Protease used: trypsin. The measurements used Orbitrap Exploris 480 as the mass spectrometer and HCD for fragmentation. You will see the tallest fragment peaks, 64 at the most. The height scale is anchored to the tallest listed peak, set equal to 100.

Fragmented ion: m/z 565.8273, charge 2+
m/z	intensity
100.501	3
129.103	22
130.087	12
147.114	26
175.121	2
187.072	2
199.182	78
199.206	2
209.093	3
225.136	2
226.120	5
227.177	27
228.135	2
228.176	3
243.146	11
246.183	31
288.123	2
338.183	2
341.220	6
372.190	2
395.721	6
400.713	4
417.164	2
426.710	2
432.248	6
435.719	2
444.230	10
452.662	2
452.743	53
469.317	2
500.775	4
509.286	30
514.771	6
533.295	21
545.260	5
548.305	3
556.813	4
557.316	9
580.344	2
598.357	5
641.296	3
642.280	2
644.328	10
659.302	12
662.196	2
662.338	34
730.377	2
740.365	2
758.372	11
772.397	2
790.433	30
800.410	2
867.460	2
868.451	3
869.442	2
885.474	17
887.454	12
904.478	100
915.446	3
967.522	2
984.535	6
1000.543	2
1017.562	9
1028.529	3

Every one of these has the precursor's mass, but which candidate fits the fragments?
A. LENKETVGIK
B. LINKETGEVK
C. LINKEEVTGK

The peptide is LINKETGEVK (B). The counts of b and y ions that match are 4 for A, 17 for B and 14 for C.

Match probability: 0.99
Labelled peaks: y1 = 147.114 | y2 = 246.183 | y4 = 432.248 | y5 = 533.295 | y6 = 662.338 | y7 = 790.433 | y7(2+) = 395.721 | y8 = 904.478 | y8(2+) = 452.743 | y9 = 1017.562 | y9(2+) = 509.286 | b2 = 227.177 | b3 = 341.220 | b4 = 469.317 | b5 = 598.357 | b8 = 885.474 | b9 = 984.535 | y1-H2O = 129.103 | y1-NH3 = 130.087 | y6-H2O = 644.328 | y8-NH3 = 887.454 | y8-NH3(2+) = 444.230 | y9-NH3 = 1000.543 | y9-NH3(2+) = 500.775 | b5-H2O = 580.344 | b8-H2O = 867.460 | b8-NH3 = 868.451 | b9-NH3 = 967.522 | a2 = 199.182 | prec-NH3(2+) = 557.316 | int GE = 187.072 | int IN = 228.135 | int NK = 243.146 | int NKE = 372.190 | int ETGE = 417.164